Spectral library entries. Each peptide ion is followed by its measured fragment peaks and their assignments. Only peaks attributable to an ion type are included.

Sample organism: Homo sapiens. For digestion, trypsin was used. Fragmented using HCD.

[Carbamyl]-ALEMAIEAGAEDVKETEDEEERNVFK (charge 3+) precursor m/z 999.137
(129.102,8) "y(1)-18"
(157.133,8) "internal-AI-28"
(185.128,9) "internal-AI"
(200.139,7) "a(2)"
(203.084,4) "internal-MA"
(215.138,4) "internal-LE-28"
(228.133,42) "b(2)"
(243.133,21) "internal-LE"
(258.108,3) "internal-EAG"
(261.089,4) "internal-EM"
(294.180,6) "y(2)"
(314.116,3) "internal-EMA-18"
(314.170,16) "internal-AIE"
(316.113,3) "internal-AED"
(329.144,4) "internal-EAGA"
(329.181,5) "a(3)"
(332.126,8) "internal-EMA"
(357.176,100) "b(3)"
(373.134,7) "internal-GAED"
(374.173,5) "internal-LEM"
(445.210,9) "internal-LEMA"
(488.215,46) "b(4)"
(507.290,3) "y(4)"
(559.252,34) "b(5)"
(663.392,6) "y(5)"
(672.336,5) "b(6)"
(792.434,7) "y(6)"
(826.889,6) "y(13)^2+"
(876.422,12) "y(14)^2+"
(921.475,4) "y(7)"
(933.937,5) "y(15)^2+"
(1033.970,5) "y(17)^2+"
(1050.520,11) "y(8)"
(1062.486,21) "y(18)^2+"
(1089.496,4) "y(19)-17^2+"
(1098.005,23) "y(19)^2+"
(1153.520,10) "y(20)-18^2+"
(1162.525,22) "y(20)^2+"
(1165.545,7) "y(9)"
(1210.066,3) "y(21)-18^2+"
(1219.068,19) "y(21)^2+"
(1245.580,3) "y(22)-18^2+"
(1254.586,18) "y(22)^2+"
(1294.586,6) "y(10)"
(1311.594,3) "y(23)-17^2+"
(1320.106,13) "y(23)^2+"
(1384.625,4) "y(24)^2+"
(1395.633,14) "y(11)"
(1506.667,5) "y(12)-18"
(1524.677,18) "y(12)"
(1652.770,13) "y(13)"
(1751.839,6) "y(14)"
(1866.860,3) "y(15)"
Probability correct: 99%